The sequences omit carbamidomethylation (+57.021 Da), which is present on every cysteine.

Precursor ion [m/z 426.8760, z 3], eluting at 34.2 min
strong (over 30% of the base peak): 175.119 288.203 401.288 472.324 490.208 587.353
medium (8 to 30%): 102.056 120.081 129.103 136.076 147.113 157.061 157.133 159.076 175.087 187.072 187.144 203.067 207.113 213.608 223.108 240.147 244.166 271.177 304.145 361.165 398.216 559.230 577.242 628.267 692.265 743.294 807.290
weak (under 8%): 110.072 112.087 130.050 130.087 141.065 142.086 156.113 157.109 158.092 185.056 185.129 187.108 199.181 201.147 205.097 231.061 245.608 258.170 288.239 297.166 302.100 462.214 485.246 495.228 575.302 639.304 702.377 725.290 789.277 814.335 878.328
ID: RM[+15.9949]GESDDAILR
P(correct): 99%
Lower-ranked matches: none in contention
PTMs: oxidation on M2 | Molecular formula: C50H87N17O20S | Backbone bonds with an ion: 9 of 10 | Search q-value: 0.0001 | Protein: Small ribosomal subunit protein eS21 (rps-21, P49197) | Position in protein: 62-72 | Taxon: Caenorhabditis elegans
Assignments: imm. E (102.056); imm. R-NH3 (112.087); y1-H2O (157.109); AI-CO internal (157.133); y1-NH3 (158.092); GE-CO internal (159.076); y1 (175.119); SD-H2O internal (185.056); AI internal (185.129); GE internal (187.072); y3^2 (201.147); SD internal (203.067); DD internal (231.061); b2-CH4SO (240.147); b4^2 (245.608); y2-NH3 (271.177); y2 (288.203); b3-CH4SO (297.166); DDA internal (302.100); b2 (304.145); b3 (361.165); y3 (401.288); a4 (462.214); y4 (472.324); b4 (490.208); b5-H2O (559.230); b5 (577.242); y5 (587.353); b6-CH4SO (628.267); b6 (692.265); y6 (702.377); b7-CH4SO (743.294); b7-H2O (789.277); b7 (807.290); b8-CH4SO (814.335); b8 (878.328)

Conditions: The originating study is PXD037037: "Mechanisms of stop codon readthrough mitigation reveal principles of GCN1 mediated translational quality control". Species listed for the study: Caenorhabditis elegans and Homo sapiens. Enzymatic digestion was performed using trypsin. The instrument was Q Exactive HF, and the fragmentation method was HCD.